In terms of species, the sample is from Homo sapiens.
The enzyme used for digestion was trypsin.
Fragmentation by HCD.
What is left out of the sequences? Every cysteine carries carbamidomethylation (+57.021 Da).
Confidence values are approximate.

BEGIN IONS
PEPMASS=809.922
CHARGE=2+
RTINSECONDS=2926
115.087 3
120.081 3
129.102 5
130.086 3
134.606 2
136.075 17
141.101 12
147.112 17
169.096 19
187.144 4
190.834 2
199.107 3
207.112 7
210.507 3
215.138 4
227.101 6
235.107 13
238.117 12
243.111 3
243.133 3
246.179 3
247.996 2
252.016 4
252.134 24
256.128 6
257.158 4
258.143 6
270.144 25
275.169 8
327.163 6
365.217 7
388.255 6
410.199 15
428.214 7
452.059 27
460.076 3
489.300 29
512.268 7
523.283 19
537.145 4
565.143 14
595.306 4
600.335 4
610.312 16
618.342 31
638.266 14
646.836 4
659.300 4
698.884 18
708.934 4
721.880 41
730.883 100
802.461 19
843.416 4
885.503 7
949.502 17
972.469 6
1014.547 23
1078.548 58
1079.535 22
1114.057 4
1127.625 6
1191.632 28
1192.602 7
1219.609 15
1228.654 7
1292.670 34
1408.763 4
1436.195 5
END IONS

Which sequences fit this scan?
ASPATIEM[Oxidation]AIETLQK - 99%

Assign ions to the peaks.
129.102  y1-H2O
130.086  y1-NH3
141.101  PA-CO internal
147.112  y1
169.096  PA internal
187.144  TI-CO internal
215.138  TI internal
238.117  b3-H2O
243.133  IE internal
252.134  PAT-H2O internal
256.128  b3
257.158  y2-H2O
258.143  y2-NH3
270.144  PAT internal
275.169  y2
327.163  b4
388.255  y3
410.199  b5-H2O
428.214  b5
489.300  y4
512.268  PATIE internal
523.283  b6-H2O
600.335  y5-H2O
618.342  y5
646.836  y11++
659.300  PATIEM[Oxidation] internal
698.884  y13-CH4SO++
721.880  y13-H2O++
730.883  y13++
802.461  y7
885.503  y8-CH4SO
949.502  y8
1014.547  y9-CH4SO
1078.548  y9
1127.625  y10-CH4SO
1191.632  y10
1292.670  y11

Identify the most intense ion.
Ion: y13++. m/z: 730.883. Corresponds to the last 13 residues (PATIEMAIETLQK), charge 2+.

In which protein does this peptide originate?
Transcription factor RFX3 (RFX3, P48380), residues 154 to 168.